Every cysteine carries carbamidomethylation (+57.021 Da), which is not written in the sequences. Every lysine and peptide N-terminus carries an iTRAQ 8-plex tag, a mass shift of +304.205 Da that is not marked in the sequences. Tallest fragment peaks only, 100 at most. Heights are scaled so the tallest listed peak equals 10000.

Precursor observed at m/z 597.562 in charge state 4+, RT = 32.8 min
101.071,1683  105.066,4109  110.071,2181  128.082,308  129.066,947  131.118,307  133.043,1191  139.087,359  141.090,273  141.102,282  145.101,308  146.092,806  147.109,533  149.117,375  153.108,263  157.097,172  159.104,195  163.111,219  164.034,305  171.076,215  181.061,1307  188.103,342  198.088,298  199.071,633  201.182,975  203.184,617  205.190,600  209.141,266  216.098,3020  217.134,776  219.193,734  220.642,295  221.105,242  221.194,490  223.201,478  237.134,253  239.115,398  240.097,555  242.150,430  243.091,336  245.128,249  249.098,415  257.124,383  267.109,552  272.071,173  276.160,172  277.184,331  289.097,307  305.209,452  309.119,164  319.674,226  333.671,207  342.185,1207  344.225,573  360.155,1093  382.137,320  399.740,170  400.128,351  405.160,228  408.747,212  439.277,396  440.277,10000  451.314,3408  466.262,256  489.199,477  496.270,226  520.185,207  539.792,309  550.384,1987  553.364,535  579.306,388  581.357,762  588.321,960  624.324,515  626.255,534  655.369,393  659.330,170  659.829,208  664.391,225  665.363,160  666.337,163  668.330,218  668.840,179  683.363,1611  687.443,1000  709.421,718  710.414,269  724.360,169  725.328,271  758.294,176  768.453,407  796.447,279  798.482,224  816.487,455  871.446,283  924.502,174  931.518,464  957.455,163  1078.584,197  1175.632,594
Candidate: SQYLQQCPFDEHVK, probability 99%
Mods: only the fixed ones
Elemental formula: C92[13C]14H163N27[15N]2O31S
Matched intensity: 35%
Bonds covered: 11 of 13
Measured neutral mass: 2386.219 Da
Order not fixed by the main ion series: S1-Y3
Annotated peaks: 451.314: y1+ | 550.384: y2+ | 687.443: y3+ | 344.225: y3++ | 816.487: y4+ | 408.747: y4++ | 931.518: y5+ | 466.262: y5++ | 1078.584: y6+ | 539.792: y6++ | 1175.632: y7+ | 588.321: y7++ | 668.330: y8++ | 683.363: b3+ | 796.447: b4+ | 924.502: b5+ | 798.482: y4-H2O+ | 399.740: y4-H2O++ | 579.306: y7-H2O++ | 659.330: y8-H2O++ | 659.829: y8-NH3++ | 665.363: b3-H2O+ | 666.337: b3-NH3+ | 655.369: a3+ | 768.453: a4+ | 360.155: int. PFD | 382.137: int. DEH | 405.160: int. CPF | 489.199: int. PFDE | 520.185: int. CPFD | 626.255: int. PFDEH | 101.071: Imm-Q | 110.071: Imm-H | 133.043: Imm-C(cam) | 305.209: tag ion

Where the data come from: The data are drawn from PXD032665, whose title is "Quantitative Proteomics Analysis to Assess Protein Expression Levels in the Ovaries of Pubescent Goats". Biological source: Capra hircus. Recorded for this sample: strain: Anhui white goat; material: ovary; itraq mix: prepubertal and pubertal ovaries. Proteolysis was carried out with trypsin. These spectra were measured on Q Exactive HF.